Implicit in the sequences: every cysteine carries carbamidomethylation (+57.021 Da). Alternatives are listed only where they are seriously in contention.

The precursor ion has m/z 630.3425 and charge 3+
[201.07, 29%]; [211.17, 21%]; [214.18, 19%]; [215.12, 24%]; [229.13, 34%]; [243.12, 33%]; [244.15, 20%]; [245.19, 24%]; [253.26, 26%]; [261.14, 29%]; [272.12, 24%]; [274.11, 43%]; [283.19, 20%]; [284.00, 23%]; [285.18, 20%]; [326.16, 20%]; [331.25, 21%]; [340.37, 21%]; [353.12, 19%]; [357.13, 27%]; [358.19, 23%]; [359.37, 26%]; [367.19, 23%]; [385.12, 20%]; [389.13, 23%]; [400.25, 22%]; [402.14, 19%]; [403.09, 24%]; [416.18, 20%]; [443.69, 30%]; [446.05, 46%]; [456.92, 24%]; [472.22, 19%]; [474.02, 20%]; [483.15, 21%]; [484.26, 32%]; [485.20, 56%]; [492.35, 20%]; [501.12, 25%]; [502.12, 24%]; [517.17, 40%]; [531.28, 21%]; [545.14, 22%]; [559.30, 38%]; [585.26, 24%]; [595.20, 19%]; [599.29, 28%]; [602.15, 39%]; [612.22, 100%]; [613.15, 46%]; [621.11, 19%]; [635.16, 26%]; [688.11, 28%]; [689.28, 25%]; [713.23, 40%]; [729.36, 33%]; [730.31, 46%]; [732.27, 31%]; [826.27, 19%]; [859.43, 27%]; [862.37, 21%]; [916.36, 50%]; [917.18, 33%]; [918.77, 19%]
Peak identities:
  485.20 y4
  599.29 y5
  713.23 y6
  826.27 y7
  357.13 b3
  472.22 b4
  732.27 b6
  916.36 b8
  602.15 b5-NH3
  243.12 y4++ or b2-NH3
  917.18 b8 isotope
Suggested sequence: KMPDFLIAFLNNPVNR (0.99)
Precursor mass error: +1.5 ppm | Intensity explained: 21% | Cleavages seen: 8 of 15 | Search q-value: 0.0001 | From protein: Uncharacterized membrane protein YobI (yobI, O34784) | Residues: 932-947 | Neutral mass: 1888.006 Da

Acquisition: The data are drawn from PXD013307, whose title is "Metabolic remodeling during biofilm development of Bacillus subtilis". This one is from Bacillus subtilis subsp. subtilis NCIB 3610 = ATCC 6051 = DSM 10. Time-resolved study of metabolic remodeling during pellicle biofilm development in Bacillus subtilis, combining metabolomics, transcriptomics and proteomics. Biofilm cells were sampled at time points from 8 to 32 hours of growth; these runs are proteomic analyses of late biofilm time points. Experimental condition: strain: NCIB 3610; material: pellicle biofilm cells; time: 32 h. Digestion of the proteins employed trypsin. Fragmentation method: HCD. Low-resolution MS/MS; allow 0.5 m/z on fragment masses.